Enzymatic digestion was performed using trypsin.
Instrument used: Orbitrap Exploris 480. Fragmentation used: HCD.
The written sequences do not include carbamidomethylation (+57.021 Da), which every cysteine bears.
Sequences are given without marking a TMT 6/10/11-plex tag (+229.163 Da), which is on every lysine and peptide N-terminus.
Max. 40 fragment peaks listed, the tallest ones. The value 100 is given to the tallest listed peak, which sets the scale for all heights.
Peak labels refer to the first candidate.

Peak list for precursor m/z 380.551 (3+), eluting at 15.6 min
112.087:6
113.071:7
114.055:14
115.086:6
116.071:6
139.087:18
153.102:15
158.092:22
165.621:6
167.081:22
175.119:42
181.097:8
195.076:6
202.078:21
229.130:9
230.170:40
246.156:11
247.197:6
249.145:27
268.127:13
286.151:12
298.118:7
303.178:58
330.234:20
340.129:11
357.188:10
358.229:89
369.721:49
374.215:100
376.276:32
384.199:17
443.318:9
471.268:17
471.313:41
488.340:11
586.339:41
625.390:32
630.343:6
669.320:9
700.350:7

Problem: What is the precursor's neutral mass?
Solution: Mass (neutral) 1138.631 Da, computed as (m/z − 1.00728) × 3.

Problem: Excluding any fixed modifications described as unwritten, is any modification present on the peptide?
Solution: Yes: dehydration on T4.

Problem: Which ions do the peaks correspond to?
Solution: {"175.119": "y1", "246.156": "y2", "303.178": "y3", "374.215": "y4", "471.268": "y5", "358.229": "b1", "471.313": "b2", "586.339": "b3", "158.092": "y1-NH3", "229.130": "y2-NH3", "286.151": "y3-NH3", "357.188": "y4-NH3", "330.234": "a1", "443.318": "a2", "153.102": "T[Dehydrated]P-CO internal", "181.097": "T[Dehydrated]P internal", "112.087": "imm. R-NH3", "230.170": "whole tag"}

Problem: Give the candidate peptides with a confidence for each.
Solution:
* QLDT[Dehydrated]PAGAR 0.90